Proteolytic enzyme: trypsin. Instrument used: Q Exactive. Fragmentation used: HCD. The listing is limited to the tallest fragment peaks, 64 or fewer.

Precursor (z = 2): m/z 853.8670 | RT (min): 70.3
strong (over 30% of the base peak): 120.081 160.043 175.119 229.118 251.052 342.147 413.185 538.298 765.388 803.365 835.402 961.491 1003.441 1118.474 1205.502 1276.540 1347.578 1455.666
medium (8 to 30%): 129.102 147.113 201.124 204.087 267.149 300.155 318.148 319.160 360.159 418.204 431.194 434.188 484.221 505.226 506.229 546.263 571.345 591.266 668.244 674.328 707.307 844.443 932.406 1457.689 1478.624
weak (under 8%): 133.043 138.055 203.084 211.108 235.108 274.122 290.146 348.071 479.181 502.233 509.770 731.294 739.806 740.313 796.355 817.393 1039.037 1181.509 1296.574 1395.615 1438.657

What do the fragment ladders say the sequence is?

Precursor: m/z 853.8670; charge: 2+; neutral mass: 1705.719 Da.

The y-ion series, read from the C-terminus, with a start of 19.018 (water plus a proton):
y1 175.119: +156.101 = R
y2 290.146: +115.027 = D
y3 418.204: +128.058 = Q
y4 546.263: +128.059 = Q
y5 674.328: +128.065 = Q
y6 803.365: +129.037 = E
y7 932.406: +129.041 = E
y8 1003.441: +71.035 = A
y9 1118.474: +115.033 = D
y10 1205.502: +87.028 = S
y11 1276.540: +71.038 = A
y12 1347.578: +71.038 = A
y13 1478.624: +131.046 = M
How far from the last y ion to MH+? 228.10 = tentatively D + L/I, or E + V, or M + P, or N + N, order unknown

Beginning at a proton (1.007), read the b ions from the N-terminus:
b2 229.118: +228.111 = tentatively D + L/I, or E + V, or M + P, order unknown
b3 360.159: +131.041 = M
b4 431.194: +71.035 = A
b5 502.233: +71.039 = A

These singly charged ions give only part of the sequence: [gap 228.111]MAASDAEEQQQDR.

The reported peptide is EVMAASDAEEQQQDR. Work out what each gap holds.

EV accounts for the 228.111 gap (calc. 228.111).
Peptide mass: 1705.721 Da (calculated).

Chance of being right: 0.99
Peak identities:
y1	175.119
a2	201.124
internal-MA	203.084
b2-H2O	211.108
b2	229.118
internal-MAA	274.122
y2	290.146
b3-H2O	342.147
b3	360.159
b4-H2O	413.185
y3	418.204
b4	431.194
b5-H2O	484.221
b5	502.233
y4	546.263
y5	674.328
y13-NH3²⁺	731.294
y13²⁺	739.806
y13²⁺ iso1	740.313
y6	803.365
y7	932.406
y8	1003.441
y9	1118.474
y10	1205.502
y11	1276.540
y12	1347.578
y13	1478.624